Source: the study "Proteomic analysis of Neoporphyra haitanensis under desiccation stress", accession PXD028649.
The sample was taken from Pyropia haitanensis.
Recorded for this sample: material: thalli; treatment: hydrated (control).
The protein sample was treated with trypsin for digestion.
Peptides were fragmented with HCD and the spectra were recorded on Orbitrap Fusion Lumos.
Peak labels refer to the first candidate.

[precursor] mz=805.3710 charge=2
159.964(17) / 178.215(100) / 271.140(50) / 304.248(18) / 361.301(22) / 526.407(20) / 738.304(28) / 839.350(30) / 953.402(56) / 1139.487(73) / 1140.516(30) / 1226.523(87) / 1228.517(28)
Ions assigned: {"271.140": "b(3)", "738.304": "y(6)", "839.350": "y(7)", "953.402": "y(8)", "1139.487": "y(9)", "1226.523": "y(10)"}
Assignment: VGNLSWNTTDESMR
Reliability: probable
Chemical formula: C66H104N20O25S
Precursor mass error: +4.5 ppm
Bonds covered: 6 of 13
Observed mass: 1608.727 Da
Order taken from the database: V1-N3, T9-R14